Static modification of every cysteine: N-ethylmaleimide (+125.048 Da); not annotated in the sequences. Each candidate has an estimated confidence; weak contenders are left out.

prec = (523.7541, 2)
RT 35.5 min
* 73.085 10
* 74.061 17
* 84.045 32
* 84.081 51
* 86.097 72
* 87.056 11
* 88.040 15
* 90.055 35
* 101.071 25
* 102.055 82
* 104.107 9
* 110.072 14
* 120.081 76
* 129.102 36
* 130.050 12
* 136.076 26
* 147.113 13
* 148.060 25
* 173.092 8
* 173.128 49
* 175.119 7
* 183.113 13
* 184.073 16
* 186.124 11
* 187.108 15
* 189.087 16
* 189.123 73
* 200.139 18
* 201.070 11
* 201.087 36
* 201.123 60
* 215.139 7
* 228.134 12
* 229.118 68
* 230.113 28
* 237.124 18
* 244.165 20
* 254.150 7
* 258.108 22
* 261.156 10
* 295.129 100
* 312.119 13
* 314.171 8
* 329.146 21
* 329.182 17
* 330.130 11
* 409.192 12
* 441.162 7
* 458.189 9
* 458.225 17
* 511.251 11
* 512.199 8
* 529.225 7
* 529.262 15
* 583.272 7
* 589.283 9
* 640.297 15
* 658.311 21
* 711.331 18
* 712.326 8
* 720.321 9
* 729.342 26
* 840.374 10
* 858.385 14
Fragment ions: y1+ (90.055) | y2+ (189.123) | y6+ (589.283) | b2+ (201.123) | b3+ (329.182) | b4+ (458.225) | b5+ (529.262) | b6+ (658.311) | b7+ (729.342) | b8+ (858.385) | b2-H2O+ (183.113) | b5-H2O+ (511.251) | b6-H2O+ (640.297) | b7-H2O+ (711.331) | b8-H2O+ (840.374) | a1+ (74.061) | a2+ (173.128) | int EAE-H2O (312.119) | int QEA (329.146) | int EAE (330.130) | int QEAE (458.189) | imm(E-H2O) (84.045) | imm(Q) (101.071) | imm(E) (102.055)
Proposed peptide: TVQEAEAEVA
P(correct): 99%
Theoretical neutral mass: 1045.4928 Da
Precursor mass error: +0.8 ppm
Explained intensity: 42%
Bonds covered: 8 of 9
Source protein: Tropomyosin isoforms a/b/d/f (lev-11, Q22866)
Residues: 77-86
Peptide ends: one end was not made by the enzyme
Stretches of unproven order: T1-V2

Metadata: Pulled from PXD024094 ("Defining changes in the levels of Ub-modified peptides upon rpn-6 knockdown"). The material is from Caenorhabditis elegans. The sample: material: whole worms; genotype: wild type; time: day 5 of adulthood; extract: diGly (K-ε-GG) peptide enrichment; treatment: vector RNAi (control). Digestion was done with trypsin. Fragmentation was carried out by HCD, with Q Exactive HF as the instrument.